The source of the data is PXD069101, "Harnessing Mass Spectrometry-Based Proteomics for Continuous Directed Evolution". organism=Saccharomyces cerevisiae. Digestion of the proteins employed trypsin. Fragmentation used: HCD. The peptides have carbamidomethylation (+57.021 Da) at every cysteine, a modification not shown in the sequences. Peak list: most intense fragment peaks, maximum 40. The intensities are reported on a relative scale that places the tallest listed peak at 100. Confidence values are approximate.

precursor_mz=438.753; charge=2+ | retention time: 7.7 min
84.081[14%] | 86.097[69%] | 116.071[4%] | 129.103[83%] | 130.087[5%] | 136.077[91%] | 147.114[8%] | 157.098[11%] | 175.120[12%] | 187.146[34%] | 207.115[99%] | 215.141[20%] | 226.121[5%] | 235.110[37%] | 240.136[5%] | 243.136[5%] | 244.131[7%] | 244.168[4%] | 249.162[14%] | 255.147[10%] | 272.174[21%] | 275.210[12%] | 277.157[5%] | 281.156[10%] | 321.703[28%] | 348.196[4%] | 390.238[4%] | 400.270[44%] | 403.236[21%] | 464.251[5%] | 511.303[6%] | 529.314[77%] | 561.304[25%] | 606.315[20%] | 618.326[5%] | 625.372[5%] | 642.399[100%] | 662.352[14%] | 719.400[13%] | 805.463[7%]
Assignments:
- 84.081: imm K-NH3
- 86.097: imm L/I
- 136.077: imm Y
- 175.120: y1
- 207.115: a2
- 215.141: int(LE-CO)
- 235.110: b2
- 243.136: int(LE)
- 249.162: int(YL-CO)
- 255.147: y2-NH3
- 272.174: y2
- 277.157: int(YL)
- 321.703: y5++
- 348.196: b3
- 400.270: y3
- 403.236: y6++
- 511.303: y4-H2O
- 529.314: y4
- 625.372: y5-NH3
- 642.399: y5
- 805.463: y6
Top candidate: AYLEKPR, 0.99
Calculated mass: 875.4865 Da
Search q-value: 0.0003
Observed mass: 875.491 Da